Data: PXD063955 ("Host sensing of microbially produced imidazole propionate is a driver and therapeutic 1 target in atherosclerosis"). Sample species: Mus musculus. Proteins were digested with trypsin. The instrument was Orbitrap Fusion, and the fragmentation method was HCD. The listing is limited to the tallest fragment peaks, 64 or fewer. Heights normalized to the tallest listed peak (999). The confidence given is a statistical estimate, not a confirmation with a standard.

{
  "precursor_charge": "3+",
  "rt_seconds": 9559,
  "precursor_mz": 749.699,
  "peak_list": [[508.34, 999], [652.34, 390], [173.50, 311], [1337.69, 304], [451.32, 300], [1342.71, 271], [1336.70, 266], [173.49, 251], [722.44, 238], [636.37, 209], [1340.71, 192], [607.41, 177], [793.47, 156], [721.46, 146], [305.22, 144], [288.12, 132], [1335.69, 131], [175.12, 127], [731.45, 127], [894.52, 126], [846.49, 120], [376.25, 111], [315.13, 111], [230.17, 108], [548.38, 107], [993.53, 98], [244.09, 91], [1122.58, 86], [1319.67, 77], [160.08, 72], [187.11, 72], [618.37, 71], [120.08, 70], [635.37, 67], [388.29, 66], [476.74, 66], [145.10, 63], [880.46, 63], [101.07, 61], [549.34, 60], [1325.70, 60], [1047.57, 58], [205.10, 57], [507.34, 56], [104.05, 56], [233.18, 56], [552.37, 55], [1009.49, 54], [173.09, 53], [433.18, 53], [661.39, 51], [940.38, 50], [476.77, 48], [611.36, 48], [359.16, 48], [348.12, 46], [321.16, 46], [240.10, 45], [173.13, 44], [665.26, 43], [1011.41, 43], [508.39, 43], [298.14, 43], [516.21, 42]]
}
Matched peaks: y1 +K(+304.21) = 451.32, y2 +G = 508.34, y3 +V = 607.41, y4 +D = 722.44, y5 +A = 793.47, y6 +T = 894.52, b3 +MTD = 348.12, b8 = 940.38, b9 +A = 1011.41, b6-H2O = 665.26, a2 = 205.10, TAD internal = 288.12, QAD internal = 315.13, TEQ internal = 359.16, imm(Q) = 101.07, imm(M) = 104.05, imm(F) = 120.08, intact tag = 305.22
Sequence: MTDSFTEQADQVTADVGK(+304.21) [99%]
Modifications: a TMTpro tag on K18 | Theoretical neutral mass: 2246.0697 Da | Explained intensity: 36% | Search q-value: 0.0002 | Neutral mass: 2246.075 Da